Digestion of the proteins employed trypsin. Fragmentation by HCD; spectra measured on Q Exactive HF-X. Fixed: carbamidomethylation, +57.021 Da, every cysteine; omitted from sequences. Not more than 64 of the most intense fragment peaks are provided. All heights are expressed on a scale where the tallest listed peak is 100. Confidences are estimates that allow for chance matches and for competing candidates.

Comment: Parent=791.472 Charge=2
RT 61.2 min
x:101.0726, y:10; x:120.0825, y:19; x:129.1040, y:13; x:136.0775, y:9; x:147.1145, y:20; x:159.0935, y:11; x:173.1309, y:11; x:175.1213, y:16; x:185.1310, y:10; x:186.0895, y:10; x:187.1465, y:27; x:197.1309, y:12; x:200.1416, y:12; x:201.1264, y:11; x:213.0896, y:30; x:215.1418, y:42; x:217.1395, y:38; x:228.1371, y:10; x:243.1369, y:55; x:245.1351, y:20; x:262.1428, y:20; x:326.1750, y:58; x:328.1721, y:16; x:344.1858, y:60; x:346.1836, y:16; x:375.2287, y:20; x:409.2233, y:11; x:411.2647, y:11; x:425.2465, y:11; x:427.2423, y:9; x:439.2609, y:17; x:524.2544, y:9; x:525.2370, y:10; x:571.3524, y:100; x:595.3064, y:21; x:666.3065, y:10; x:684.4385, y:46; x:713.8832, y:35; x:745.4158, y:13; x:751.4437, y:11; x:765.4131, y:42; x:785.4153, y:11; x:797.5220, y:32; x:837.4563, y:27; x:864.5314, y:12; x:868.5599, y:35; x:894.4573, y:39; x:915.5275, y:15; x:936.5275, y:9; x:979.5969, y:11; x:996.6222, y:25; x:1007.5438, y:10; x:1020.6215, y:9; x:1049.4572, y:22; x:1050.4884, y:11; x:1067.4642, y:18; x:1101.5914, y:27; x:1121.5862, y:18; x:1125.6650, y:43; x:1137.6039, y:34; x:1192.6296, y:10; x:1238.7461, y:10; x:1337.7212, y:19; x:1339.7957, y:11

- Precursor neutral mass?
  Take the m/z, subtract 1.00728, multiply what remains by 2, and you get 1580.929 Da.

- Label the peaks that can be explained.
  [(101.0726, "imm. Q"), (129.1040, "y1-H2O"), (147.1145, "y1"), (185.1310, "int. AI"), (197.1309, "int. PV"), (215.1418, "a2"), (243.1369, "b2"), (262.1428, "y2"), (326.1750, "b3-H2O"), (344.1858, "b3"), (375.2287, "y3"), (425.2465, "int. PVID"), (439.2609, "b4-H2O"), (571.3524, "y5"), (684.4385, "y6"), (785.4153, "b7"), (797.5220, "y7"), (868.5599, "y8"), (979.5969, "y9-NH3"), (996.6222, "y9"), (1125.6650, "y10"), (1238.7461, "y11"), (1339.7957, "y12")]

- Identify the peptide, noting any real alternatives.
  LETIEQAILPVIDK
Estimated probability: 99%
Further peaks fit a co-eluting peptide: MITVSNVSLLFSDR (2+), giving y1 175.1213, b2 245.1351, b3 346.1836, y4 524.2544, y7 837.4563, y8 936.5275, y10 1137.6039, y12 1337.7212